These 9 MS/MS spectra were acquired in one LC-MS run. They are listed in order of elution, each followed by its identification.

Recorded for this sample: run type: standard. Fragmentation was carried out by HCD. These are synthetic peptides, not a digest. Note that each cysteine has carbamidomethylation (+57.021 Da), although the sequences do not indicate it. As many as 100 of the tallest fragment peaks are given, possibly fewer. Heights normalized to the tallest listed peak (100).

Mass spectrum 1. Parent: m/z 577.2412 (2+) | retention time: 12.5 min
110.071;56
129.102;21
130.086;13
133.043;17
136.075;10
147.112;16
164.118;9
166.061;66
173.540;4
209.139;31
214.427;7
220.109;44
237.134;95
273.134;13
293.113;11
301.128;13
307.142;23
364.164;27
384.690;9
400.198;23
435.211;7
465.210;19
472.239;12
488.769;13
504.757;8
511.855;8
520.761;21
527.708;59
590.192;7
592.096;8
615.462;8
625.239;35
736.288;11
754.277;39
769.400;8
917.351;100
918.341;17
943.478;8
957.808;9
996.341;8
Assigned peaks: y1 +K 147.112 | y2 +C 307.142 | y3 +G 364.164 | y4 +T 465.210 | y5 +C 625.239 | y6 +E 754.277 | y7 +Y 917.351 | y8++ +H 527.708 | b2 +VH 237.134 | b3 +Y 400.198 | y1-H2O 129.102 | y1-NH3 130.086 | a2 209.139 | internal-HY-CO 273.134 | internal-YE 293.113 | internal-HY 301.128 | imm. H 110.071 | imm. C(cam) 133.043 | imm. Y 136.075
Best hit: VHYECTGCK, 99%
Calculated mass: 1152.4692 Da; Matched intensity: 68%; Bonds covered: 8 of 8

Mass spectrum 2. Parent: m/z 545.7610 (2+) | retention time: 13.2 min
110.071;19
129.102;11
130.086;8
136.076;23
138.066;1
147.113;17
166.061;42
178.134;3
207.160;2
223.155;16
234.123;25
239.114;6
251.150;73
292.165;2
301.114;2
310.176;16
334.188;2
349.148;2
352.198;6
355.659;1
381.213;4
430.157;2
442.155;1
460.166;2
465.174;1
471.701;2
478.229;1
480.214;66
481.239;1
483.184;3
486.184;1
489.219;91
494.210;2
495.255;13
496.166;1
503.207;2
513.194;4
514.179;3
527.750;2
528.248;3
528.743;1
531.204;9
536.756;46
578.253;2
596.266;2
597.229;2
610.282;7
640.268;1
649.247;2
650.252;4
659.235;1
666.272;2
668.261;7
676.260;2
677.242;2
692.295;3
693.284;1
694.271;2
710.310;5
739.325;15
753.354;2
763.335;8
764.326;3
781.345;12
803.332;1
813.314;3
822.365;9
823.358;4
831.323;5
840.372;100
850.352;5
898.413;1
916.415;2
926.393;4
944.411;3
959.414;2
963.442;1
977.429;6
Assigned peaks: y1 +K 147.113 | y2 +Y 310.176 | y3 +A 381.213 | y4 +N 495.255 | y5 +D 610.282 | y6 +E 739.325 | y7 +T 840.372 | y8 +H 977.429 | y8++ 489.219 | b2 +IH 251.150 | b3 +T 352.198 | b4 +E 481.239 | b5 +D 596.266 | b6 +N 710.310 | b6++ 355.659 | b7 +A 781.345 | b8 +Y 944.411 | y1-H2O 129.102 | y1-NH3 130.086 | y2-H2O 292.165 | y4-NH3 478.229 | y7-H2O 822.365 | y8-H2O 959.414 | y8-H2O++ 480.214 | b3-H2O 334.188 | b5-H2O 578.253 | b6-H2O 692.295 | b6-NH3 693.284 | b7-H2O 763.335 | b7-NH3 764.326 | b8-H2O 926.393 | a2 223.155 | a7 753.354 | a8 916.415 | precursor-H2O++ 536.756 | internal-HT 239.114 | internal-DNA 301.114 | internal-NAY 349.148 | internal-EDNA 430.157 | internal-TEDN 460.166 | internal-HTED 483.184 | imm. H 110.071 | imm. Y 136.076
Best hit: IHTEDNAYK, 99%
Calculated mass: 1089.5091 Da; Matched intensity: 80%; Bonds covered: 8 of 8

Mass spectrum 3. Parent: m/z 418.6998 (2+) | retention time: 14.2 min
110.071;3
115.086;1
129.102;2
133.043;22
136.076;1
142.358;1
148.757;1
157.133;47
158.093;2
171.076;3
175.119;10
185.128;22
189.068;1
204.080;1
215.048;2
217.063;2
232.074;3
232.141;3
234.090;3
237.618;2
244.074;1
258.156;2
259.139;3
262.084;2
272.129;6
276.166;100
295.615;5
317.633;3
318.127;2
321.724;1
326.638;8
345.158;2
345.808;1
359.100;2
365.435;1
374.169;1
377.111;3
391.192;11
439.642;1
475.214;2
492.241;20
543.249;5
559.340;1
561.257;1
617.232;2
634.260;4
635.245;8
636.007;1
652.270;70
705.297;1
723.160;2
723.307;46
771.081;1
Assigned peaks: y1 +R 175.119 | y2 +T 276.166 | y3 +D 391.192 | y4 +T 492.241 | y5 +C 652.270 | y5++ 326.638 | y6 +A 723.307 | b2 +LA 185.128 | b3 +C 345.158 | y1-NH3 158.093 | y2-H2O 258.156 | y2-NH3 259.139 | y3-NH3 374.169 | y4-NH3 475.214 | y4-H2O++ 237.618 | y5-H2O 634.260 | y5-NH3 635.245 | y5-H2O++ 317.633 | y5-NH3++ 318.127 | y6-H2O 705.297 | a2 157.133 | internal-AC-CO 204.080 | internal-AC 232.074 | internal-CT-CO 234.090 | internal-CT-H2O 244.074 | internal-CT 262.084 | internal-CTD-H2O 359.100 | internal-CTD 377.111 | imm. C(cam) 133.043
Best hit: LACTDTR, 99%
Calculated mass: 835.3858 Da; Matched intensity: 89%; Bonds covered: 6 of 6

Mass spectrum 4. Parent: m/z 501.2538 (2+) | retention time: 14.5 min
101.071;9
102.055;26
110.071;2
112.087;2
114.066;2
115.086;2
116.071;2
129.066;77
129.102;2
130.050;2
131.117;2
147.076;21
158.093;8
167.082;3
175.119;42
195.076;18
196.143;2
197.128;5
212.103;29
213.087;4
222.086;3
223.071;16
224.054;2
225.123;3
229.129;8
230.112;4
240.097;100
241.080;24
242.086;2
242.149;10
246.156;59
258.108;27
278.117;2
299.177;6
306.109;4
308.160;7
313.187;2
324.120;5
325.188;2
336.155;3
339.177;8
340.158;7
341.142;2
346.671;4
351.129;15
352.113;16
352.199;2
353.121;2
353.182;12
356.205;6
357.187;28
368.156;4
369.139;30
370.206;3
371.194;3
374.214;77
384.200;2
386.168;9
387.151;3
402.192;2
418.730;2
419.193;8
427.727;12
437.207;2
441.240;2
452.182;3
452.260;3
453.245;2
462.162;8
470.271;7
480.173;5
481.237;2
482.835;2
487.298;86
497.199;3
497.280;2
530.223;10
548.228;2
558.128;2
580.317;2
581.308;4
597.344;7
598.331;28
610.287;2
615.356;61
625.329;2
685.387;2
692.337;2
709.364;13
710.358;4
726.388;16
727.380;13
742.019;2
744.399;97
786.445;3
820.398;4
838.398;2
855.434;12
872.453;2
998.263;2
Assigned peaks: y1 +R 175.119 | y2 +A 246.156 | y3 +Q 374.214 | y4 +L 487.298 | y5 +Q 615.356 | y6 +E 744.399 | y7 +Q 872.453 | b2 +EQ 258.108 | b3 +E 387.151 | y1-NH3 158.093 | y2-NH3 229.129 | y3-H2O 356.205 | y3-NH3 357.187 | y4-NH3 470.271 | y5-NH3 598.331 | y6-H2O 726.388 | y7-NH3 855.434 | y7-H2O++ 427.727 | b2-H2O 240.097 | b2-NH3 241.080 | b3-H2O 369.139 | b4-H2O 497.199 | b5-H2O 610.287 | a1 102.055 | a2 230.112 | internal-QL 242.149 | internal-LQA 313.187 | internal-EQL-H2O 353.182 | internal-QEQ-H2O 368.156 | internal-QLQ 370.206 | internal-EQL 371.194 | internal-QEQ 386.168 | imm. Q 101.071 | imm. R-NH3 112.087
Best hit: EQEQLQAR, 99%
Calculated mass: 1000.4938 Da; Matched intensity: 67%; Bonds covered: 7 of 7

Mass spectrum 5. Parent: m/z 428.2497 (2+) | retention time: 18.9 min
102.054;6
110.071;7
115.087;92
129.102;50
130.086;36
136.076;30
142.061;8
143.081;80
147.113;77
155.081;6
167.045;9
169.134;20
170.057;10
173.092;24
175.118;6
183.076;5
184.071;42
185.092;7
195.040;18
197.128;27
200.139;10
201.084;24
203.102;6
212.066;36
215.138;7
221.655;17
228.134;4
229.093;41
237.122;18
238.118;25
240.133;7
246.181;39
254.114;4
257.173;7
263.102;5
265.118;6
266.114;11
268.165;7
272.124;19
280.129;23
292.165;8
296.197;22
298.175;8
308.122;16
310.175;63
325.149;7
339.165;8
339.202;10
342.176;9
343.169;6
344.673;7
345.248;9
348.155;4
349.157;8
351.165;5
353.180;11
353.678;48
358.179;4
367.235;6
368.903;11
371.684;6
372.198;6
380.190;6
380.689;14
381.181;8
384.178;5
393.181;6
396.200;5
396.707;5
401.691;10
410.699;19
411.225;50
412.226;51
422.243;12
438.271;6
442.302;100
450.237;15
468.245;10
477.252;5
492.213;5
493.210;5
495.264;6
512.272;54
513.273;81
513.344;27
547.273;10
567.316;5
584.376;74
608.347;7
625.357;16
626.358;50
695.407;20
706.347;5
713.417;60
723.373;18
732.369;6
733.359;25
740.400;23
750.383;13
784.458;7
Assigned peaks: y1 +K 147.113 | y2 +V 246.181 | y3 +V 345.248 | y4 +P 442.302 | y4++ 221.655 | y5 +A 513.344 | y5++ 257.173 | y6 +A 584.376 | y7 +E 713.417 | y8 +A 784.458 | b2 +AA 143.081 | b3 +E 272.124 | y1-H2O 129.102 | y1-NH3 130.086 | y7-H2O 695.407 | b3-H2O 254.114 | b4-H2O 325.149 | a2 115.087 | internal-AAP 240.133 | internal-APV 268.165 | internal-PVV 296.197 | internal-AAPV 339.202 | internal-APVV 367.235 | imm. E 102.054
Best hit: AAEAAPVVK, 99%
Calculated mass: 854.4862 Da; Matched intensity: 39%; Bonds covered: 8 of 8
Likely interfering peptide: NNLTTYK [z=2] - b2 229.093 | y2 310.175 | b3 342.176 | y3 411.225 | y4 512.272 | y5 625.357

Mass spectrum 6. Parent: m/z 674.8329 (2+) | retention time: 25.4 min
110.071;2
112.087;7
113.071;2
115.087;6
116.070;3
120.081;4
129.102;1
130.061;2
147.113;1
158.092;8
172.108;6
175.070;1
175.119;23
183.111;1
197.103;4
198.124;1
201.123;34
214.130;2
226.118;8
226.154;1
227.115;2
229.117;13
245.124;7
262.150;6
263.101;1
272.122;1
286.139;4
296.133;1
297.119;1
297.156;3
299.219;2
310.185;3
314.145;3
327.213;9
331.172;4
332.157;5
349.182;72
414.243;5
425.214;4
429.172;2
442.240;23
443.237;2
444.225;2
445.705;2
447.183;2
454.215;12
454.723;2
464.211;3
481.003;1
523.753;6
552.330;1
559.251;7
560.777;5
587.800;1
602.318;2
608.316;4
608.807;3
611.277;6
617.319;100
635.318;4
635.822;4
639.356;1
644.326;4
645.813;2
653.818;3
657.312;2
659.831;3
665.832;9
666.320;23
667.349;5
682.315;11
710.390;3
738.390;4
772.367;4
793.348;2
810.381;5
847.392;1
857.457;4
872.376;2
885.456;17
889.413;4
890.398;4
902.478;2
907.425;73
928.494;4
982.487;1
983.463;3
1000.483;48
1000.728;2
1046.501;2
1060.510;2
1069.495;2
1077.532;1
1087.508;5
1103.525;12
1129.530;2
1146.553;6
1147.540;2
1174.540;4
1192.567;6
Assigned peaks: y1 +R 175.119 | y2 +S 262.150 | y3 +S 349.182 | y4 +D 464.211 | y5 +F 611.277 | y6 +A 682.315 | y7 +Q 810.381 | y8 +P 907.425 | y8++ 454.215 | y10++ +GR 560.777 | y11++ +L 617.319 | b2 +DL 229.117 | b3 +G 286.139 | b4 +R 442.240 | b6 +PQ 667.349 | b7 +A 738.390 | b8 +F 885.456 | b8++ 443.237 | b9 +D 1000.483 | b10 +S 1087.508 | b11 +S 1174.540 | y1-NH3 158.092 | y2-NH3 245.124 | y3-H2O 331.172 | y3-NH3 332.157 | y4-NH3 447.183 | y7-NH3 793.348 | y8-H2O 889.413 | y8-NH3 890.398 | y8-NH3++ 445.705 | y9-NH3 1046.501 | y9-NH3++ 523.753 | y10-NH3 1103.525 | y11-H2O++ 608.316 | y11-NH3++ 608.807 | b4-NH3 425.214 | b9-NH3 983.463 | b10-H2O 1069.495 | a2 201.123 | a4 414.243 | a6 639.356 | a7 710.390 | a8 857.457 | a11 1146.553 | precursor-H2O++ 665.832 | precursor-NH3++ 666.320 | internal-SS 175.070 | internal-PQ-CO 198.124 | internal-GR 214.130 | internal-PQ 226.118 | internal-FD 263.101 | internal-PQA 297.156 | internal-LGR 327.213 | internal-PQAF 444.225 | internal-PQAFD 559.251 | imm. R-NH3 112.087 | imm. F 120.081
Best hit: DLGRPQAFDSSR, 99%
Calculated mass: 1347.6531 Da; Matched intensity: 86%; Bonds covered: 11 of 11

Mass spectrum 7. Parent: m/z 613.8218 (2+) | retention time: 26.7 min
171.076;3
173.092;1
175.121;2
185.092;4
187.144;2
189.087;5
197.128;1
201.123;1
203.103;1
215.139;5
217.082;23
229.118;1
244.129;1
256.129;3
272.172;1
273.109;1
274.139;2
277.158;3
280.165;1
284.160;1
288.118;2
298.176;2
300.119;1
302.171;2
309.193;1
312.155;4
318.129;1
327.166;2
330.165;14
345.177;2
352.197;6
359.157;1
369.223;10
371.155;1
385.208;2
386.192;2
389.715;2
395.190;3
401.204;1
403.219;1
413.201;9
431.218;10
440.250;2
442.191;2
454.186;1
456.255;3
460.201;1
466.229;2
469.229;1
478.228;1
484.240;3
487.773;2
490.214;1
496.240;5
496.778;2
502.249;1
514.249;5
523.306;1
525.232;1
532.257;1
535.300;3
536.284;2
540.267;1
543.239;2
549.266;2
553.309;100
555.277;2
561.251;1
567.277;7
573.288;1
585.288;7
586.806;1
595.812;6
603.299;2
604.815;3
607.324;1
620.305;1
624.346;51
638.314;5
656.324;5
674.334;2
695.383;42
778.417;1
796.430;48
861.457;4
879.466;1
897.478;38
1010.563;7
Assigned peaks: y1 +R 175.121 | y2 +P 272.172 | y3 +P 369.223 | y4 +S 456.255 | y5 +P 553.309 | y6 +A 624.346 | y7 +A 695.383 | y8 +T 796.430 | y9 +T 897.478 | y10 +L 1010.563 | b2 +TD 217.082 | b3 +L 330.165 | b4 +T 431.218 | b5 +T 532.257 | b6 +A 603.299 | b7 +A 674.334 | y3-NH3 352.197 | y5-H2O 535.300 | y5-NH3 536.284 | y6-NH3 607.324 | y8-H2O 778.417 | y8-H2O++ 389.715 | y9-H2O 879.466 | y10-H2O++ 496.778 | b3-H2O 312.155 | b4-H2O 413.201 | b5-H2O 514.249 | b6-H2O 585.288 | b7-H2O 656.324 | a2 189.087 | a3 302.171 | a4 403.219 | precursor-H2O++ 604.815 | internal-TA 173.092 | internal-PS 185.092 | internal-LT-CO 187.144 | internal-LT-H2O 197.128 | internal-DL-CO 201.123 | internal-TT 203.103 | internal-LT 215.139 | internal-DL 229.118 | internal-TAA 244.129 | internal-APS 256.129 | internal-TTA 274.139 | internal-AAPS 327.166 | internal-TTAA 345.177
Best hit: TDLTTAAPSPPR, 99%
Calculated mass: 1225.6303 Da; Matched intensity: 84%; Bonds covered: 10 of 11

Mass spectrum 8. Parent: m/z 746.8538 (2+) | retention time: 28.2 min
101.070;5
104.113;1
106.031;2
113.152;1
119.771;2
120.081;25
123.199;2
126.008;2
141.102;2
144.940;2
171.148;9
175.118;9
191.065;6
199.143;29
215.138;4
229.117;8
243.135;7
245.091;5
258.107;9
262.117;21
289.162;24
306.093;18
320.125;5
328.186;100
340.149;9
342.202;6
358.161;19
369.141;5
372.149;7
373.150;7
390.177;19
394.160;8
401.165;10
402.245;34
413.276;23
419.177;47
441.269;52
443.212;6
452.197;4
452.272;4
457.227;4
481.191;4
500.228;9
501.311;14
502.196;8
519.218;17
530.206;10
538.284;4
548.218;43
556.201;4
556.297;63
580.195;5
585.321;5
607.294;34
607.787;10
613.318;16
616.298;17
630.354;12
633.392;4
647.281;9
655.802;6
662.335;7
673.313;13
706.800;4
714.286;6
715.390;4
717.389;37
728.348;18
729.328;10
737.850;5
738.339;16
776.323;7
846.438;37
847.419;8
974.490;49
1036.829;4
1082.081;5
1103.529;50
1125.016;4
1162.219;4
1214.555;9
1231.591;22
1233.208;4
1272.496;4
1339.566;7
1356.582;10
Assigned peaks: y1 +R 175.118 | y2 +N 289.162 | y3 +L 402.245 | y4 +V 501.311 | y5 +E 630.354 | y6 +S 717.389 | y7 +E 846.438 | y8 +Q 974.490 | y9 +E 1103.529 | y10 +Q 1231.591 | y10++ 616.298 | y11++ +N 673.313 | b2 +FN 262.117 | b3 +Q 390.177 | b4 +E 519.218 | b5 +Q 647.281 | b6 +E 776.323 | y10-NH3 1214.555 | y10-H2O++ 607.294 | y10-NH3++ 607.787 | b2-NH3 245.091 | b3-NH3 373.150 | b4-NH3 502.196 | precursor-H2O++ 737.850 | precursor-NH3++ 738.339 | internal-EV 229.117 | internal-QE 258.107 | internal-EVL 342.202 | internal-NQE 372.149 | imm. Q 101.070 | imm. F 120.081
Best hit: FNQEQESEVLNR, 99%
Calculated mass: 1491.6954 Da; Matched intensity: 45%; Bonds covered: 11 of 11

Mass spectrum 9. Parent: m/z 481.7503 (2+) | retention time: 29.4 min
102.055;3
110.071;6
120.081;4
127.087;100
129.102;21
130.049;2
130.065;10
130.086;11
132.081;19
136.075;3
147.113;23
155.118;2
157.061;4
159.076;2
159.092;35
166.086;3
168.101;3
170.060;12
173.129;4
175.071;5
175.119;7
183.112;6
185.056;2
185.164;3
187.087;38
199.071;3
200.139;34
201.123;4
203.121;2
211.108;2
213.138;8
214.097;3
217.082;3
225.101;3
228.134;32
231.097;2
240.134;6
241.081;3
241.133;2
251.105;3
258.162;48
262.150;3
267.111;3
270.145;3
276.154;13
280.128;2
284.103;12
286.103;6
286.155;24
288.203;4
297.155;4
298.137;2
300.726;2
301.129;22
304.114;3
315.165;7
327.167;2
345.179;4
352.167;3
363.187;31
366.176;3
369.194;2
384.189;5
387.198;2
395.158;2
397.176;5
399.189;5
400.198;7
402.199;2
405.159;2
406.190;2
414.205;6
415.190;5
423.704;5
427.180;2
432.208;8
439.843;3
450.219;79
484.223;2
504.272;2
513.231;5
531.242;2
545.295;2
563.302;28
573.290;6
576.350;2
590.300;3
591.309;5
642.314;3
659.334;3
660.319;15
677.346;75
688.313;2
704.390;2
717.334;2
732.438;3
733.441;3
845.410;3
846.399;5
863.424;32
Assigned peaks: y1 +K 147.113 | y2 +E 276.154 | y3 +S 363.187 | y4 +S 450.219 | y5 +I 563.302 | y6 +N 677.346 | y7 +W 863.424 | b2 +VW 286.155 | b3 +N 400.198 | y1-H2O 129.102 | y1-NH3 130.086 | y3-H2O 345.179 | y4-H2O 432.208 | y5-H2O 545.295 | y6-H2O 659.334 | y6-NH3 660.319 | y7-H2O 845.410 | y7-NH3 846.399 | y7-NH3++ 423.704 | a2 258.162 | internal-SS-H2O 157.061 | internal-IS-CO 173.129 | internal-SS 175.071 | internal-IS-H2O 183.112 | internal-SE-H2O 199.071 | internal-NI-CO 200.139 | internal-IS 201.123 | internal-SE 217.082 | internal-NI 228.134 | internal-SSE-H2O 286.103 | internal-NIS-H2O 297.155 | internal-WN 301.129 | internal-SSE 304.114 | internal-NIS 315.165 | internal-NISS 402.199 | imm. E 102.055 | imm. W 159.092
Best hit: VWNISSEK, 99%
Calculated mass: 961.4869 Da; Matched intensity: 62%; Bonds covered: 7 of 7